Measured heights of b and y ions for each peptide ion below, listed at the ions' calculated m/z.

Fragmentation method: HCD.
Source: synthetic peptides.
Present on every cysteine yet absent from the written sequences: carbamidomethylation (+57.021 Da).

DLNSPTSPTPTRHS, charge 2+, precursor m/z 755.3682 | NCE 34
229.118 34 b2
243.109 11 y2
343.161 34 b3
398.209 7 y7^2
399.210 5 y3
430.193 20 b4
441.725 9 y8^2
500.258 3 y4
540.775 31 y10^2
584.291 13 y11^2
597.310 42 y5
641.313 7 y12^2
697.855 4 y13^2
698.358 11 y6
702.847 3 b13^2
715.326 3 b7
795.411 100 y7
882.443 40 y8
983.490 23 y9
1080.543 82 y10
1167.575 17 y11
1267.628 4 b12
1281.618 5 y12

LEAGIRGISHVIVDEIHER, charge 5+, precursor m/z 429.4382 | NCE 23
175.119 36 y1
221.114 39 y3^2
243.134 67 b2
277.656 64 y4^2
304.162 24 y2
342.177 18 y5^2
345.530 9 b10^3
370.536 6 y9^3
399.691 9 y6^2
416.223 15 y10^3
441.220 67 y3
445.233 9 y11^3
449.225 55 y7^2
501.935 3 y13^3
505.767 100 y8^2
517.791 27 b10^2
554.305 6 y4
555.301 36 y9^2
567.325 6 b11^2
610.671 21 y16^3
634.350 9 y17^3
683.347 15 y5
730.915 6 b14^2
798.374 36 y6
897.442 18 y7

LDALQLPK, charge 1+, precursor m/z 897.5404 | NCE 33
147.113 9 y1
229.118 16 b2
244.166 68 y2
300.155 89 b3
357.250 44 y3
413.239 59 b4
485.308 17 y4
541.298 100 b5
598.392 7 y5
654.382 37 b6
669.429 23 y6

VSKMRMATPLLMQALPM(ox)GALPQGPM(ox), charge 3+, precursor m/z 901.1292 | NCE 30
166.053 14 y1
263.106 100 y2
320.127 70 y3
448.186 5 y4
545.239 95 y5
558.307 10 b10^2
614.849 15 b11^2
658.323 9 y6
680.369 9 b12^2
744.398 15 b13^2
779.917 30 b14^2
804.422 4 b7
836.459 10 b15^2
905.470 12 b8
1022.532 5 b19^2
1030.470 23 y10
1079.074 11 b20^2
1115.606 7 b10
1220.141 5 b23^2
1228.690 10 b11
1359.731 7 b12
1558.827 4 b14
1671.911 14 b15

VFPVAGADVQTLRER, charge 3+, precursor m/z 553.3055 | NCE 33
175.119 5 y1
247.144 7 b2
451.264 21 y7^2
508.778 2 y8^2
544.296 2 y9^2
572.807 19 y10^2
608.326 100 y11^2
657.860 35 y12^2
706.386 71 y13^2
901.521 1 y7

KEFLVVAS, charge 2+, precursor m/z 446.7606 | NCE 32
106.050 52 y1
177.087 46 y2
258.145 29 b2
276.155 3 y3
405.213 12 b3
518.297 30 b4
617.366 100 b5
716.434 47 b6
787.471 5 b7

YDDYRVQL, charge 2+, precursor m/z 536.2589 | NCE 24
132.102 100 y1
260.160 6 y2
279.098 32 b2
394.124 11 b3
470.712 58 b7^2
515.330 9 y4
678.393 20 y5
713.289 8 b5
793.420 68 y6
908.447 100 y7